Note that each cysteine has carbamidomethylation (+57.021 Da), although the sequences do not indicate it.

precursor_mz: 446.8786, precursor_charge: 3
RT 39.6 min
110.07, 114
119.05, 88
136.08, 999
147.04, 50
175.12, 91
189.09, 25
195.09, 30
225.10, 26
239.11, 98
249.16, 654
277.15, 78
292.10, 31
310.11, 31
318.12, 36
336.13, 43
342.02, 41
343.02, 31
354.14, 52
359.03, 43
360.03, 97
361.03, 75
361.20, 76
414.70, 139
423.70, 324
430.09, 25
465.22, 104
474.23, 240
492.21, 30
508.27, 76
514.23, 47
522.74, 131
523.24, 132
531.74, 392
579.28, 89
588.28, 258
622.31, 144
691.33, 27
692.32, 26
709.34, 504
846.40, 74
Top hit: YLDTHSNFWR (99%)
Explained intensity: 88% | Backbone bonds with an ion: 9 of 9 | From protein: Outer dynein arm-docking complex subunit 4 (ODAD4, Q96NG3) | Species: Homo sapiens | Precursor neutral mass: 1337.614 Da | Order not fixed by the main ion series: none
Peak identities: 136.08 is Imm-Y, 249.16 is a2, 709.34 is y5, 531.74 is y8++, 423.70 is y6++, 588.28 is y9++, 474.23 is y7++, 622.31 is y4, 414.70 is y6-H2O++, 523.24 is y8-H2O++ iso1, 522.74 is y8-H2O++, 110.07 is Imm-H, 465.22 is y7-H2O++, 239.11 is int. TH, 175.12 is y1, 579.28 is y9-H2O++, 277.15 is b2, 508.27 is y3, 361.20 is y2, 846.40 is y6, 354.14 is int. DTH, 336.13 is int. DTH-H2O, 691.33 is y5-H2O, 225.10 is int. HS, 692.32 is y5-NH3

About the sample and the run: The specimen is from Homo sapiens. Acquired with HCD fragmentation.